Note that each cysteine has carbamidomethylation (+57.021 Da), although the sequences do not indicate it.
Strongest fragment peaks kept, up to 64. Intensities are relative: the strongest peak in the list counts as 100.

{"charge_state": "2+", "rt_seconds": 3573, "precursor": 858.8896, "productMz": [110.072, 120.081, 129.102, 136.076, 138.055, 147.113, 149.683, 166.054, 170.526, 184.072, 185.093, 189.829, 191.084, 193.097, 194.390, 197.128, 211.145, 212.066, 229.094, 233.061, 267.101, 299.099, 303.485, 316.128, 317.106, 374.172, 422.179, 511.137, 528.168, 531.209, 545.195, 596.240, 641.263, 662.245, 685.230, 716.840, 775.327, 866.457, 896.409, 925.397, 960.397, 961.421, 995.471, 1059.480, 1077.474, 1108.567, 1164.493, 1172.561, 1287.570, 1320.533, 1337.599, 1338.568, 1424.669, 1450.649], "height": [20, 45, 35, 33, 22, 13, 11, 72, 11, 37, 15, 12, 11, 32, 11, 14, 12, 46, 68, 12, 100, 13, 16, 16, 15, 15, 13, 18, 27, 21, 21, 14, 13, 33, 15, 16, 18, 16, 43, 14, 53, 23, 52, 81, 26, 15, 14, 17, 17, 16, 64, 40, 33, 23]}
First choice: NNSNDIVNAIMELTM(+15.99) plus a sodium ion in place of a proton (+21.982 Da), site not determined, 90%
Protein: Nascent polypeptide-associated complex subunit alpha (NACA, Q13765)
Labelled peaks:
- 166.054: y1 +M(+15.99)
- 267.101: y2 +T
- 531.209: y4 +E(+21.98)L
- 662.245: y5 +M
- 775.327: y6 +I
- 960.397: y8 +NA
- 1059.480: y9 +V
- 1172.561: y10 +I
- 1287.570: y11 +D
- 229.094: b2 +NN
- 316.128: b3 +S
- 545.195: b5 +ND
- 1337.599: b12
- 1450.649: b13 +L
- 896.409: y8-CH4SO
- 1108.567: y10-CH4SO
- 1424.669: y13-CH4SO
- 212.066: b2-NH3
- 299.099: b3-NH3
- 528.168: b5-NH3
- 641.263: b6-NH3
- 925.397: b9-NH3
- 1320.533: b12-NH3
- 317.106: SND internal

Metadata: Species: Homo sapiens. The digesting enzyme was trypsin. Peptides were fragmented with HCD and the spectra were recorded on LTQ Orbitrap.